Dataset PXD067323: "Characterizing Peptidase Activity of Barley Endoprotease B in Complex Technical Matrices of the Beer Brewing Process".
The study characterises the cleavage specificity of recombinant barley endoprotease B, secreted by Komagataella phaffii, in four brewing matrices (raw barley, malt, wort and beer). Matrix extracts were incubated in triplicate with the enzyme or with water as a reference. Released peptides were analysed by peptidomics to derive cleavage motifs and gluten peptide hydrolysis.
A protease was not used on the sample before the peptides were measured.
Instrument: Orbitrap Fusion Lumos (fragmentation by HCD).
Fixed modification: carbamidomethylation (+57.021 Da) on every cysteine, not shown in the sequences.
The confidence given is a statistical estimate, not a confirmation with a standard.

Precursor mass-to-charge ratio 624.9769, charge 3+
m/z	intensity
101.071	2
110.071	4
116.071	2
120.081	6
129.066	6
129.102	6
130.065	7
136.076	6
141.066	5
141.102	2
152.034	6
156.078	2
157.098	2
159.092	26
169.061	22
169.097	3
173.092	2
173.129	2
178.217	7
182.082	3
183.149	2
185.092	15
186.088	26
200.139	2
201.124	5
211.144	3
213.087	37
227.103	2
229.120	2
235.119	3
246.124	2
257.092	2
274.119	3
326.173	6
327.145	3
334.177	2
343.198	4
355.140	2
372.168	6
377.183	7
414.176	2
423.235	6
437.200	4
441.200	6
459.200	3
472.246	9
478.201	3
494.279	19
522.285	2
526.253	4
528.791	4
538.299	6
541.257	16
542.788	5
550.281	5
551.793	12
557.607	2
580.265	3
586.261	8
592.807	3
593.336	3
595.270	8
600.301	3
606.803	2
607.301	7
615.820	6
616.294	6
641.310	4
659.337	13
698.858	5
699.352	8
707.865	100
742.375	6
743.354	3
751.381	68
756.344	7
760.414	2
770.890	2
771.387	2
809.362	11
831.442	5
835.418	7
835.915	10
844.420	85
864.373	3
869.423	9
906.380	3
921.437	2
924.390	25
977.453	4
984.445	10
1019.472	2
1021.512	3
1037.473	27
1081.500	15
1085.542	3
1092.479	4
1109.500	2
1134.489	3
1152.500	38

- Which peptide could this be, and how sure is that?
  GQWSPSGADRAAGRVPGFG - 99%

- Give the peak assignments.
  101.071 (Q immonium), 120.081 (F immonium), 129.066 (int(GA)), 157.098 (int(SP-CO)), 159.092 (W immonium), 169.061 (b2-NH3), 185.092 (int(SP)), 186.088 (b2), 246.124 (int(WS-CO)), 274.119 (int(WS)), 355.140 (b3-NH3), 372.168 (b3), 377.183 (y4), 459.200 (b4), 494.279 (y10 2+), 542.788 (y11-H2O 2+), 551.793 (y11 2+), 615.820 (y13 2+), 659.337 (y14 2+), 698.858 (y15-H2O 2+), 699.352 (y15-NH3 2+), 707.865 (y15 2+), 742.375 (y16-H2O 2+), 751.381 (y16 2+), 760.414 (y8), 831.442 (y9), 835.418 (y17-H2O 2+), 835.915 (y17-NH3 2+), 844.420 (y17 2+), 1085.542 (y11-NH3)